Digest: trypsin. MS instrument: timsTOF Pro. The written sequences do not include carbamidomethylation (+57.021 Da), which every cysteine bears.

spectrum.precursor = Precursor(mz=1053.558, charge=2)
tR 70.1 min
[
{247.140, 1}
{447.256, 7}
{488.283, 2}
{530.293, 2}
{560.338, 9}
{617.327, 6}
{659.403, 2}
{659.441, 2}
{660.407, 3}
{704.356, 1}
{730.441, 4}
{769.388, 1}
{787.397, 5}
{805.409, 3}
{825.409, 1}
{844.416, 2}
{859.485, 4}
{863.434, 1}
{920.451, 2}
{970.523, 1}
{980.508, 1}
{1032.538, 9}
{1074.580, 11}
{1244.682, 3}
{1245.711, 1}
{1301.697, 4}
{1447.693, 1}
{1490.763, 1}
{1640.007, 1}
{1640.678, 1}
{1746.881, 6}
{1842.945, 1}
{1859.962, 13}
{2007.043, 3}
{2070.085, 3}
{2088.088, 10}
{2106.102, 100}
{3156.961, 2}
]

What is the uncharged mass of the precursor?
The expression (m/z − 1.00728) × 2 evaluates to 2105.101 Da.

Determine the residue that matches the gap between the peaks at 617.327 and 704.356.
It works out to 87.029, which fits serine (S) (residue mass 87.032).

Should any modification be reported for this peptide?
No, nothing to report.

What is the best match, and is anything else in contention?
VFLQESTGGISQEAVLSNVK
Probability: 99%

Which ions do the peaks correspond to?
  247.14 b2+
  447.26 y4+
  488.28 b4+
  560.34 y5+
  617.33 b5+
  659.40 y6+
  704.36 b6+
  730.44 y7+
  787.40 b7-H2O+
  805.41 b7+
  844.42 b8-H2O+
  859.49 y8+
  970.52 y9-NH3+
  1032.54 b10+
  1074.58 y10+
  1244.68 y12+
  1301.70 y13+
  1447.69 b14+
  1746.88 b17+
  1842.95 b18-H2O+
  1859.96 y18+
  2007.04 y19+
  2106.10 p+

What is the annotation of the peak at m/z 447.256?
The ion y4+ gives the peak at m/z 447.256; it corresponds to the last 4 residues (SNVK), charge 1+.

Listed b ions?
b2, b4, b5, b6, b7, b10, b14 and b17.

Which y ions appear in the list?
y4, y5, y6, y7, y8, y10, y12, y13, y18 and y19.